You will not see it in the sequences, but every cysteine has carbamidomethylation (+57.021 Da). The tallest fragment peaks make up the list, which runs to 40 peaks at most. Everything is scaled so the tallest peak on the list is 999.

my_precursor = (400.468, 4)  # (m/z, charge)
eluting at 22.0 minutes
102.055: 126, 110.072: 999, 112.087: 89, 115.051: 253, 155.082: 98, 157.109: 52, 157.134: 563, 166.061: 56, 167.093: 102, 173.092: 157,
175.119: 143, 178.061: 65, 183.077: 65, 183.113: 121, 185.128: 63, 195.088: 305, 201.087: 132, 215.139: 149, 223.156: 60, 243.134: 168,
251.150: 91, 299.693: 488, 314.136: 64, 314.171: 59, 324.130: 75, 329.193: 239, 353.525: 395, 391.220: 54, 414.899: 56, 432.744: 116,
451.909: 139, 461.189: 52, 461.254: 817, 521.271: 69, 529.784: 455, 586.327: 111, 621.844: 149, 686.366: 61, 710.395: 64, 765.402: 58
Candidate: (carb)-AIEALHGHELRPGR (prob. 0.99)
Mods: carbamylation on the N-terminus; Formula: C68H111N25O20; Calculated monoisotopic mass: 1597.8437 Da; Explained intensity: 93%; Source protein: RNA-binding protein 14 (RBM14, Q96PK6); Protein positions: 51-64; Species: Homo sapiens; Neutral mass: 1597.843 Da; Residues the ladder does not order: H8-E9, L10-R11, P12-G13
What each peak is:
H immonium: 110.072
y8²⁺: 461.254
AL-CO internal: 157.134
y5²⁺: 299.693
y9²⁺: 529.784
y9³⁺: 353.525
HG internal: 195.088
b1: 115.051
y3: 329.193
IE internal: 243.134
EA-CO internal: 173.092
y11²⁺: 621.844
IE-CO internal: 215.139
y1: 175.119
EA internal: 201.087
E immonium: 102.055
y7²⁺: 432.744
y10²⁺: 586.327
HG-CO internal: 167.093
PG internal: 155.082
LH internal: 251.150
R-NH3 immonium: 112.087
GHE internal: 324.130
y9-NH3²⁺: 521.271
EA-H2O internal: 183.077
y6-NH3: 710.395
AL internal: 185.128
y12²⁺: 686.366
LH-CO internal: 223.156
IEA internal: 314.171
y11³⁺: 414.899
y10³⁺: 391.220
HGHE internal: 461.189
y1-H2O: 157.109

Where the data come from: Taxon: Homo sapiens. The sample: strain: U1810; material: lung cancer cell line cells; time: 32 h after transfection; method: TMT-10plex, HiRIEF, Q Exactive. Digested with trypsin. The peptide ions were fragmented by HCD.